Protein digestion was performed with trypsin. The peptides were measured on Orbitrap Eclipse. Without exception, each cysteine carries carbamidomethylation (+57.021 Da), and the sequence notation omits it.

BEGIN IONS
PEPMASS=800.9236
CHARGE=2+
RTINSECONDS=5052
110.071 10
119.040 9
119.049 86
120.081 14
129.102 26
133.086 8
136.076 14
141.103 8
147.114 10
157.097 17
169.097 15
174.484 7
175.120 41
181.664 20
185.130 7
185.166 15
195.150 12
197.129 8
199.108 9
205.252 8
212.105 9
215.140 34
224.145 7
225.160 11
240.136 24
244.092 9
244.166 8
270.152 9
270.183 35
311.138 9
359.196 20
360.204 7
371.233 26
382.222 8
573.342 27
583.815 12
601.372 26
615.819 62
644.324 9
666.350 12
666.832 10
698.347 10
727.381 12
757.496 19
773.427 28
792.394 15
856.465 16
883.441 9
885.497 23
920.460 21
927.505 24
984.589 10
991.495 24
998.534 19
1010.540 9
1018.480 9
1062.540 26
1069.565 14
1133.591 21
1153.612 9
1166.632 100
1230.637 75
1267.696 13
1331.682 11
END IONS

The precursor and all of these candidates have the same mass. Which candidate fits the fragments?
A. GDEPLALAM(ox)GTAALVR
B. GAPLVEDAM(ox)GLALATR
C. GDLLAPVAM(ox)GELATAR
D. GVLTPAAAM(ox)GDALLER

D
b and y ions matched in the spectrum: 1 for A, 1 for B, 1 for C and 12 for D.

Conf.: secure
Explained peaks: y(1)+ at 175.120, y(5)+ at 601.372, y(7)+ at 773.427, y(8)+ at 920.460, y(9)+ at 991.495, y(10)+ at 1062.540, y(11)+ at 1133.591, y(12)+ at 1230.637, y(12)++ at 615.819, y(13)+ at 1331.682, y(13)++ at 666.350, b(2)+ at 157.097, b(3)+ at 270.183, b(4)+ at 371.233, y(8)-CH4SO+ at 856.465, y(9)-CH4SO+ at 927.505, y(10)-CH4SO+ at 998.534, y(12)-CH4SO+ at 1166.632, y(12)-CH4SO++ at 583.815, a(2)+ at 129.102, int(PAA) at 240.136